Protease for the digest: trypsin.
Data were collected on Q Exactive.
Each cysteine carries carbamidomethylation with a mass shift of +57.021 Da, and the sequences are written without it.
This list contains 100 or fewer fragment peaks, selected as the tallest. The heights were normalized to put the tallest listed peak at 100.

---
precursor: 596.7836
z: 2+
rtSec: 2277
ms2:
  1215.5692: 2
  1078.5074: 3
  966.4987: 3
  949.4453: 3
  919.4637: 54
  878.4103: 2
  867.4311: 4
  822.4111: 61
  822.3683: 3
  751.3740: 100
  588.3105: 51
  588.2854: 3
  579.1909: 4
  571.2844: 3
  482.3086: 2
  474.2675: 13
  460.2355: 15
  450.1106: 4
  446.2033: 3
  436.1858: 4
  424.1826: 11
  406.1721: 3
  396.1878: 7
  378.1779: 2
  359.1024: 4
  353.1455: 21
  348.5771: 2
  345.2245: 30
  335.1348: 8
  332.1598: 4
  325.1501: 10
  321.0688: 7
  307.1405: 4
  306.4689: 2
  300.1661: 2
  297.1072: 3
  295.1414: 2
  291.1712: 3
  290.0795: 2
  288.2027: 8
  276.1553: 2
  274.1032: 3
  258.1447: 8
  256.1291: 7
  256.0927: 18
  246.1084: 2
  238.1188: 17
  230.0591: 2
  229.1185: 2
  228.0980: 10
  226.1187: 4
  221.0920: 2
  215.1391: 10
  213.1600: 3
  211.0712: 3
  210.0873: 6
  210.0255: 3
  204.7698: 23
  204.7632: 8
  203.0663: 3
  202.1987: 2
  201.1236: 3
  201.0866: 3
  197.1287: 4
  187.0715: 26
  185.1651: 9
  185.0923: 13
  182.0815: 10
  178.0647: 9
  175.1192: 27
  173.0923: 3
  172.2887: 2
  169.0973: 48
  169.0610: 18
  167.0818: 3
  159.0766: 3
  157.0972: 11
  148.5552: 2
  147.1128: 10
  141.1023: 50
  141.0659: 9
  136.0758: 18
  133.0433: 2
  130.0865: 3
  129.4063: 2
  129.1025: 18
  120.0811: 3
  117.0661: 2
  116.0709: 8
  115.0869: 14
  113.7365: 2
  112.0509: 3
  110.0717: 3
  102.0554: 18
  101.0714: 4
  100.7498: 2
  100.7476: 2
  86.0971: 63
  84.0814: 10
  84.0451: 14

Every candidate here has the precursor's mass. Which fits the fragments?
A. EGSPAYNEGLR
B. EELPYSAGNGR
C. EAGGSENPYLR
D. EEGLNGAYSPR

Final answer: A, EGSPAYNEGLR.

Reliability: 99%
What each peak is: y1 +R (175.12); y2 +L (288.20); y3 +G (345.22); y4 +E (474.27); y5 +N (588.31); y6 +Y (751.37); y7 +A (822.41); y8 +P (919.46); y8++ (460.24); b2 +EG (187.07); b3 +S (274.10); y5-NH3 (571.28); b2-H2O (169.06); b3-H2O (256.09); b4-H2O (353.15); b5-H2O (424.18); a1 (102.06); a2 (159.08); a3 (246.11); int(PA-CO) (141.10); int(SP-CO) (157.10); int(SP-H2O) (167.08); int(PA) (169.10); int(SP) (185.09); int(SPA-H2O) (238.12); int(SPA) (256.13); int(PAY) (332.16); int(PAYN) (446.20); imm(E-H2O) (84.05); imm(L/I) (86.10); imm(Y) (136.08)